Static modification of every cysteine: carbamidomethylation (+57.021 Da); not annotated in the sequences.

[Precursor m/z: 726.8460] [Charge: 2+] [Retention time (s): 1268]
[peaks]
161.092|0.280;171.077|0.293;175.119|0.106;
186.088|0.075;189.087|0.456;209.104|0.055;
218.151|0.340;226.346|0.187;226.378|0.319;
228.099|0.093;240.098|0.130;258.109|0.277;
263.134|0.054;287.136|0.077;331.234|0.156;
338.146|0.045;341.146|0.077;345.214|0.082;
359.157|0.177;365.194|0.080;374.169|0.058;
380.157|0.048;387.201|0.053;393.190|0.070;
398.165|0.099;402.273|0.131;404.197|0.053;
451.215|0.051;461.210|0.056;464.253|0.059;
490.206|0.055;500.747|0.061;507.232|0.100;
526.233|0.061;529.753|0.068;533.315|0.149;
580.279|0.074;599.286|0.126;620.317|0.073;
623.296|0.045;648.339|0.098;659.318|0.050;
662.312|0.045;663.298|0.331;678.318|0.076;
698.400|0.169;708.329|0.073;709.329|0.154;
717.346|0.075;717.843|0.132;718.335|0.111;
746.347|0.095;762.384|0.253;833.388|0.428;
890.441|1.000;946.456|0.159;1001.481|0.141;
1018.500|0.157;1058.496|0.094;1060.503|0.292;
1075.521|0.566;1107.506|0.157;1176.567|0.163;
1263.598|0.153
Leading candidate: PSAHNISSSGGAPDR (almost certain, 99%)
Elemental formula: C58H93N21O23
Monoisotopic mass: 1451.6753 Da
Mass error: +1.5 ppm
Backbone bonds with an ion: 9 of 14
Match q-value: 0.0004
Protein match: Serine/threonine-protein kinase MARK2 (MARK2, Q7KZI7)
Protein's organism: Homo sapiens
Assignments:
175.12,y1
387.20,y3
659.32,y7
746.35,y8
833.39,y9
946.46,y10
1060.50,y11
599.29,y12 2+
678.32,y14 2+
393.19,b4
507.23,b5
620.32,b6
490.21,b5-NH3
461.21,b10-NH3 2+
365.19,a4
717.84,precursor-H2O 2+
718.34,precursor-NH3 2+
186.09,int GGA
341.15,int GAPD

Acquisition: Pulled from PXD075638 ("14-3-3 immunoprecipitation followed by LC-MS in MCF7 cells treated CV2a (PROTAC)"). Derived from Homo sapiens. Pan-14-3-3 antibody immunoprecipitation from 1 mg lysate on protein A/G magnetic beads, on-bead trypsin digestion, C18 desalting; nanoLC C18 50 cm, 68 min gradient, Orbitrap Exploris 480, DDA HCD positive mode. The proteins underwent trypsin digestion. Data were collected with HCD fragmentation on Orbitrap Exploris 480.